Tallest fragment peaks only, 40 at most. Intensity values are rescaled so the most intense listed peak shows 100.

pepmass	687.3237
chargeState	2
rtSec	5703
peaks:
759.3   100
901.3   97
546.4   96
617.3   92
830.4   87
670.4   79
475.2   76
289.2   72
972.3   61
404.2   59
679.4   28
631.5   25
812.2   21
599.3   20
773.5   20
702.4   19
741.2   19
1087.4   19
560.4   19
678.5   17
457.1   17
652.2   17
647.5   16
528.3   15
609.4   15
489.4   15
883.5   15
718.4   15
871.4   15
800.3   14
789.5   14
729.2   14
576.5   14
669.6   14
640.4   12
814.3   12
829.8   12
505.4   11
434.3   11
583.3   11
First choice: GVGGDSGAAAAAAEGGR
Certainty: confident
Modifications: none; Elemental formula: C53H88N20O23; Theoretical neutral mass: 1372.6331 Da; Intensity explained: 26%; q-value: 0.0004; Source protein: Major ampullate spidroin 3C variant 1 (MaSp3C1, A0A8X7BMM6); Protein positions: 1605-1621; Taxon: Trichonephila clavipes
Fragment annotation: 289.2 = y3; 489.4 = y5; 560.4 = y6; 583.3 = b8-H2O; 609.4 = y15(2+); 631.5 = y7; 678.5 = precursor-H2O(2+); 702.4 = y8; 773.5 = y9; 814.3 = b11; 883.5 = y11-H2O; 901.3 = y11

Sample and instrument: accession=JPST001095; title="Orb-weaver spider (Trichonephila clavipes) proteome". Organism(s): Trichonephila clavipes. Recorded for this sample: material: dragline silk. The digesting enzyme was trypsin. The data come from LTQ Orbitrap. MS2 resolution: low (0.5 m/z tolerance).